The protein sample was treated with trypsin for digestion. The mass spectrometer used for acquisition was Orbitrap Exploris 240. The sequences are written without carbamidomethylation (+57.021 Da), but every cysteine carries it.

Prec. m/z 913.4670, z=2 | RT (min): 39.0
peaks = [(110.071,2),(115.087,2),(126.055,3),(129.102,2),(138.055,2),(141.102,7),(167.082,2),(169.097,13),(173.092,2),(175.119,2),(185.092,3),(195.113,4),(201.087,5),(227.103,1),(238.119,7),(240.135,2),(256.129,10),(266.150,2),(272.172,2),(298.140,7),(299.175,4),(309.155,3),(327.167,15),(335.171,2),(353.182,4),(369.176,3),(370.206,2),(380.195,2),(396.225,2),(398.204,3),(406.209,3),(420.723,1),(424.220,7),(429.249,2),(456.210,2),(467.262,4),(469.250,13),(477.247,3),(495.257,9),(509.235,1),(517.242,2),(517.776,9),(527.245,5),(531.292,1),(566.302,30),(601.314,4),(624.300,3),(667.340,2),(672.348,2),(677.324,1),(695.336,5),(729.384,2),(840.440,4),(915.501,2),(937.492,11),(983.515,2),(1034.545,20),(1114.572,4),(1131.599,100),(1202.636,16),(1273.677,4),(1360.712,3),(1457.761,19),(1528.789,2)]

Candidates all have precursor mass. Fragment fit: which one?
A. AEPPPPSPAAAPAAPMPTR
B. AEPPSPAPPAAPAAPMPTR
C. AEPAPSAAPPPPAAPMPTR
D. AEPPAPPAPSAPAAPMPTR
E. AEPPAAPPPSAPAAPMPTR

C, sequence AEPAPSAAPPPPAAPMPTR. Matched b and y ions per candidate: 7 for A, 7 for B, 21 for C, 8 for D and 8 for E.

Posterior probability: 99%
Annotated peaks: y(11) (1131.599); y(11)^2 (566.302); y(10) (1034.545); y(15) (1457.761); y(12) (1202.636); APSA internal (327.167); y(9)^2 (469.250); PA internal (169.097); y(9) (937.492); APS internal (256.129); PAPSAA internal (495.257); y(10)^2 (517.776); PAPSA internal (424.220); b(3) (298.140); APS-H2O internal (238.119); PA-CO internal (141.102); b(8) (695.336); b(2) (201.087); y(5) (601.314); y(8) (840.440); y(13) (1273.677); y(11)-NH3 (1114.572); PAPS internal (353.182); PP internal (195.113); y(14) (1360.712); b(7) (624.300); b(4) (369.176); PS internal (185.092); a(2) (173.092); y(1) (175.119); y(6) (672.348); AAP internal (240.135); y(16) (1528.789); PAP internal (266.150); a(8) (667.340); PS-H2O internal (167.082); y(15)^2 (729.384); EP internal (227.103); PPPPAA internal (531.292); b(8)-H2O (677.324)